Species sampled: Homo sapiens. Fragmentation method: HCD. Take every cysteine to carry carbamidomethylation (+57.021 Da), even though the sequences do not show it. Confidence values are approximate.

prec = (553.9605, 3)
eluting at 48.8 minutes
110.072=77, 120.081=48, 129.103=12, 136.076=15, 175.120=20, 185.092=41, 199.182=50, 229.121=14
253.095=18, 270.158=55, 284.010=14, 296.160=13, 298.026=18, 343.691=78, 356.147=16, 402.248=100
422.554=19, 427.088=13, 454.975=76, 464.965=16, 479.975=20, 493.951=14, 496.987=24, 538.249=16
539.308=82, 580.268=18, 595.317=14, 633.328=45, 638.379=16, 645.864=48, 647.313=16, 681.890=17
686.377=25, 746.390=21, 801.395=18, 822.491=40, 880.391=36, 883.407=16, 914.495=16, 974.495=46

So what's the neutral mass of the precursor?
It comes to 1658.860 Da, via (m/z − 1.00728) × 3.

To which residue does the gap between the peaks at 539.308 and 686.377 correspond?
A residue mass of 147.068, that of phenylalanine (F), matches the observed gap of 147.069.

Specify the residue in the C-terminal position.
The residue is arginine (R).

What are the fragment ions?
175.120  y1+ +R
402.248  y3+ +LN
539.308  y4+ +H
270.158  y4++
686.377  y5+ +F
343.691  y5++
801.395  y6+ +D
914.495  y7+ +L
633.328  y10++ +HDV
296.160  b3+ +[Gln->pyro-Glu]-QAL
647.313  b6+ +VHD
746.390  b7+ +V
974.495  b9+ +LD
229.121  int(LD)
253.095  int(HD)
110.072  Imm-H
120.081  Imm-F

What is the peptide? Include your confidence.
{"[Gln->pyro-Glu]-QALVHDVLDFHLNR": 0.99}

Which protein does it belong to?
Sec1 family domain-containing protein 1 (SCFD1, Q8WVM8), residues 278 to 291.